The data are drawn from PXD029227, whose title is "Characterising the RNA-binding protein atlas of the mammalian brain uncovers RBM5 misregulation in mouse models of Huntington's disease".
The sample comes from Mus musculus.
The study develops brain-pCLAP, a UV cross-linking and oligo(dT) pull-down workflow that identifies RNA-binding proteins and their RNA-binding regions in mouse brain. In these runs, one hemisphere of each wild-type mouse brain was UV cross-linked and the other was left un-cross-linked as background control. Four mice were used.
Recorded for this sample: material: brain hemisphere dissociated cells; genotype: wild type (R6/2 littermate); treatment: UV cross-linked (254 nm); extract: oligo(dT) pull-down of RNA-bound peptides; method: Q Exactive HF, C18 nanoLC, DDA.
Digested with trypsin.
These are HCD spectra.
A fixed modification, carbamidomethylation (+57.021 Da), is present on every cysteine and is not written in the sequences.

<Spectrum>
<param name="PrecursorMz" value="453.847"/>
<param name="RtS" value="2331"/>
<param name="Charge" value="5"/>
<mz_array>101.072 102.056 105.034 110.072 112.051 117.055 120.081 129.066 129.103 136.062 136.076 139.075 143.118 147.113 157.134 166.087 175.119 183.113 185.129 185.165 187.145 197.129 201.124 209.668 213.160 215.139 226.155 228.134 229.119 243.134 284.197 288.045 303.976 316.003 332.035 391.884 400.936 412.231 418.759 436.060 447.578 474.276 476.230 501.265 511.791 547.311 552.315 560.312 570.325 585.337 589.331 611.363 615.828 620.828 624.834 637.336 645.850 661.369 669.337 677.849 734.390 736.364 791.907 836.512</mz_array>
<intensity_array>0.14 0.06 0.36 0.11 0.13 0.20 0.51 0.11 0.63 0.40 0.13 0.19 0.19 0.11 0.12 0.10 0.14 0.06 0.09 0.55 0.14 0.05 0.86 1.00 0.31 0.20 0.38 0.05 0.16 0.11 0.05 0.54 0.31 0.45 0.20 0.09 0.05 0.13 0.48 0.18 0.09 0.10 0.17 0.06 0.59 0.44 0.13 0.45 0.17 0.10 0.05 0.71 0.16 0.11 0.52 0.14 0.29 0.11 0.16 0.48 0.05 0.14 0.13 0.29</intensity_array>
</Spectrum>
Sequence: VLAGQTLDINM[+15.9949]AGEPKPNRPK (confident)
Chemical formula: C97H165N29O31S; Theoretical neutral mass: 2264.1947 Da; Explained intensity: 41%; Bonds covered: 12 of 20; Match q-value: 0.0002; From protein: RNA-binding protein Raly (Raly, Q64012); Organism: Mus musculus; Precursor neutral mass: 2264.199 Da
Labelled peaks:
101.07  imm Q
102.06  imm E
129.10  y1-H2O
147.11  y1
185.17  a2
213.16  b2
226.16  y2-H2O
284.20  b3
418.76  y7²⁺
474.28  y8-H2O²⁺
511.79  y9²⁺
547.31  y10²⁺
552.32  b6-H2O
570.33  b6
611.36  y5
620.83  y11²⁺
645.85  y12-CH4SO²⁺
669.34  y12-NH3²⁺
677.85  y12²⁺
734.39  y13²⁺
791.91  y14²⁺
836.51  y7